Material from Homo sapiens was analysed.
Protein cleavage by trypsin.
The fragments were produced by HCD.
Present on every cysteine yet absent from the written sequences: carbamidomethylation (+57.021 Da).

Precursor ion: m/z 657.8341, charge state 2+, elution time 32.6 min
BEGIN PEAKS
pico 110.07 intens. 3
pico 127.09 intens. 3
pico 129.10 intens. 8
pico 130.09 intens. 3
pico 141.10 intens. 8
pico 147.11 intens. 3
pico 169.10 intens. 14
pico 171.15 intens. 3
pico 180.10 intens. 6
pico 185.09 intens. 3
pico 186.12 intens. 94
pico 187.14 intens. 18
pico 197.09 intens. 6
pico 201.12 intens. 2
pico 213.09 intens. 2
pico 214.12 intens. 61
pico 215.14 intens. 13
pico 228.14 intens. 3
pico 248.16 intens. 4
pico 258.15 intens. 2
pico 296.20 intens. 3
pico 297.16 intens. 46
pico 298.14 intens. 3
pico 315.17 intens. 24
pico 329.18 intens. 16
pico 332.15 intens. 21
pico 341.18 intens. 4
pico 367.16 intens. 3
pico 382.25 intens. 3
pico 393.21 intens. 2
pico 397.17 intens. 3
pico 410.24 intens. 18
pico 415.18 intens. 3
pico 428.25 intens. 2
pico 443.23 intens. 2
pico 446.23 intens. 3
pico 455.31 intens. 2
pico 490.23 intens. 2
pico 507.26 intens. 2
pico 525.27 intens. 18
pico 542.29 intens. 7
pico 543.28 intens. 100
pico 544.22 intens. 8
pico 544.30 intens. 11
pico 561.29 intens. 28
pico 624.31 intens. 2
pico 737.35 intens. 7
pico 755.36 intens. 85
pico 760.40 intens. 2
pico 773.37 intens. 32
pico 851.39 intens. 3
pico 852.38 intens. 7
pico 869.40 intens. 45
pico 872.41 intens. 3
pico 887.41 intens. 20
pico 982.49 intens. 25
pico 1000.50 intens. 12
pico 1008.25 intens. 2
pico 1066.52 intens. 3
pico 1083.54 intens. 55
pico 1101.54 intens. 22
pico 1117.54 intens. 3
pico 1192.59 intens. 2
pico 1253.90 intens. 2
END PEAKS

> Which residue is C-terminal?
K = lysine.

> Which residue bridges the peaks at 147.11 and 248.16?
Gap: 101.05 | Match: threonine (T) | Residue mass: 101.05

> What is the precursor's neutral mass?
1313.654 Da = 2 × (m/z − 1.00728).

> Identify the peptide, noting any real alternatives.
NVTLNPDPSETK (confidence 99%)

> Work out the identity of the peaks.
129.10: y1-H2O
130.09: y1-NH3
147.11: y1
185.09: internal-PS
186.12: a2
187.14: internal-TL-CO
197.09: b2-NH3
201.12: internal-VT
213.09: internal-PD
214.12: b2
215.14: internal-TL
228.14: internal-LN
248.16: y2
297.16: b3-H2O
298.14: b3-NH3
315.17: b3
329.18: internal-TLN
397.17: internal-PDPS
410.24: b4-H2O
415.18: internal-PSET
428.25: b4
446.23: y4-H2O
525.27: b5-NH3
542.29: b5
543.28: y5-H2O
561.29: y5
737.35: b7-NH3
755.36: y7-H2O
773.37: y7
869.40: y8-H2O
887.41: y8
982.49: y9-H2O
1000.50: y9
1083.54: y10-H2O
1101.54: y10

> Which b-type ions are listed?
b2, b3, b4 and b5.

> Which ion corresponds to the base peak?
m/z 543.28, ion y5-H2O, the last 5 residues (PSETK), charge 1+ after loss of water.

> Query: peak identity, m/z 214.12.
At m/z 214.12: b2, corresponding to the first 2 residues (NV), charge 1+.

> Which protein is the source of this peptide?
Isopentenyl-diphosphate delta-isomerase 2 (IDI2, Q9BXS1), residues 158 to 169.